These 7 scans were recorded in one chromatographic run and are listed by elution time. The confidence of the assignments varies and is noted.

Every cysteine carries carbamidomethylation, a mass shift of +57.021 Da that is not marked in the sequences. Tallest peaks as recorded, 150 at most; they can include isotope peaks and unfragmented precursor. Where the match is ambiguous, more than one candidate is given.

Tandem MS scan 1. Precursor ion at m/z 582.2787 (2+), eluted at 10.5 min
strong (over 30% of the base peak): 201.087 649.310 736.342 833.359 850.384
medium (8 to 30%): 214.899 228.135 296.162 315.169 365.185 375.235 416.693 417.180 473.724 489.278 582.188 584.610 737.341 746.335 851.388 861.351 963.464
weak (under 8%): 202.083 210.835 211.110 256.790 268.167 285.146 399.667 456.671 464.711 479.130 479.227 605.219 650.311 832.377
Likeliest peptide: EALNSCNK[Lactyl]R - 0.90
Modified residues: lactylation on K8; Mass error: +2.4 ppm; From protein: Nucleolin (NCL, P19338)
What each peak is: {"850.384": "y6", "736.342": "y5", "201.087": "b2", "649.310": "y4", "833.359": "y6-NH3", "851.388": "y6 isotope", "489.278": "y3", "737.341": "y5 isotope", "228.135": "int. LN", "963.464": "y7", "296.162": "b3-H2O", "416.693": "y6-H2O^2", "417.180": "y6-NH3^2", "375.235": "y2", "473.724": "y7-NH3^2", "202.083": "int. NS", "832.377": "y6-H2O", "650.311": "y4 isotope"}

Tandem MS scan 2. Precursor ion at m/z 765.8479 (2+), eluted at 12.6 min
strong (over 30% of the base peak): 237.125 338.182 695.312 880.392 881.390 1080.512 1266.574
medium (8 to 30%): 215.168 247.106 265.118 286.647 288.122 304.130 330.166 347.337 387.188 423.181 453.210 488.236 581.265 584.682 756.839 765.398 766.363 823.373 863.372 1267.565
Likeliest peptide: YTGEK[Lactyl]GQNQDYR - 0.90
Modified residues: lactylation on K5; Mass error: +4.3 ppm; From protein: Nucleolin (NCL, P19338)
What each peak is: {"880.392": "y7", "338.182": "y2", "1266.574": "y10", "1080.512": "y8", "237.125": "a2", "695.312": "y5", "881.390": "y7 isotope", "265.118": "b2", "387.188": "int. GEK[Lactyl]", "823.373": "y6", "453.210": "y3", "304.130": "b3-H2O", "581.265": "y4", "247.106": "b2-H2O", "756.839": "prec-H2O^2", "863.372": "y7-NH3", "488.236": "int. TGEK[Lactyl]", "330.166": "int. EK[Lactyl]", "288.122": "int. TGE"}

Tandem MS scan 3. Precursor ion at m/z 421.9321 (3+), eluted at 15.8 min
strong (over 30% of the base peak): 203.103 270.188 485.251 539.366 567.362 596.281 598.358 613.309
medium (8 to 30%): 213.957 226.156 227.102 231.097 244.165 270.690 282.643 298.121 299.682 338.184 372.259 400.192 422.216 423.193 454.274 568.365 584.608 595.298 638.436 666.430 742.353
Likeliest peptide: K[Lactyl]RPLVPEKPK - 0.90
Modified residues: lactylation on K1; Mass error: +2.7 ppm; From protein: Bromo adjacent homology domain-containing 1 protein (BAHD1, Q8TBE0)
What each peak is: {"567.362": "b4", "598.358": "y5", "539.366": "a4", "638.436": "a5", "244.165": "y2", "568.365": "b4 isotope", "299.682": "y5^2", "372.259": "y3", "666.430": "b5", "454.274": "b3", "226.156": "y2-H2O"}

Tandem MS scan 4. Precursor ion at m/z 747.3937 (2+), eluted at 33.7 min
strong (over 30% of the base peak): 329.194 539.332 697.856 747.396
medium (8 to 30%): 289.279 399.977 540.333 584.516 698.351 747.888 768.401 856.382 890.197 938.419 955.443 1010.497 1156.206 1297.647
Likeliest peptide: VPSK[Lactyl]NQNDPLPGR - 0.80; other - 0.20
What each peak is: {"539.332": "y5", "329.194": "y3", "697.856": "y12^2", "540.333": "y5 isotope", "955.443": "b8", "1010.497": "y9", "1297.647": "y11", "768.401": "y7", "938.419": "b8-NH3"}

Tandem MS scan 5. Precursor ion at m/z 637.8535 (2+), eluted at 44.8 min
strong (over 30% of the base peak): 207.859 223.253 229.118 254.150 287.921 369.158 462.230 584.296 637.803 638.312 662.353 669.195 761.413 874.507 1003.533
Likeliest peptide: ATVEIVK[Lactyl]TADR - 0.90
Modified residues: lactylation on K7; Mass error: +3.7 ppm; From protein: Scm-like with four MBT domains protein 1 (SFMBT1, Q9UHJ3)
What each peak is: {"761.413": "y6", "1003.533": "y8", "662.353": "y5", "874.507": "y7", "254.150": "b3-H2O", "229.118": "int. VE", "462.230": "y4"}

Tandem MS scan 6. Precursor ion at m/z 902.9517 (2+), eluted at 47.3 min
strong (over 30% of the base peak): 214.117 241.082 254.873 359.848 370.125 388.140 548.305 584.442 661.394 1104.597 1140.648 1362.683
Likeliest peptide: ALEEEEGGTEVLSK[Lactyl]NK - 0.35; other - 0.65
What each peak is: {"1104.597": "y10", "548.305": "y4", "661.394": "y5", "1362.683": "y12"}

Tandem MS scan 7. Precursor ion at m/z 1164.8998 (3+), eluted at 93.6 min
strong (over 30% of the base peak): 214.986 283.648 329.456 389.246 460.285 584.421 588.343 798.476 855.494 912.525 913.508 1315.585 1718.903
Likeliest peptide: VEHNQSYSQAGITETEWTSGSSK[Lactyl]GGPLQALTR at M+1 - 0.35; other - 0.65
What each peak is: {"912.525": "y9", "460.285": "y4", "855.494": "y8", "588.343": "y5", "798.476": "y7", "389.246": "y3"}

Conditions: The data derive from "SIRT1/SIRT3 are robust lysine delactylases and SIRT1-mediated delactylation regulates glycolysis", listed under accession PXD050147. Biological source: Homo sapiens. Sample conditions: strain: HepG2; material: cells; health: hepatoblastoma; genotype: wild type; extract: lysine lactylation peptide enrichment (pan anti-Kla). The peptides result from digestion with trypsin. Instrument: Q Exactive HF; fragmentation: HCD.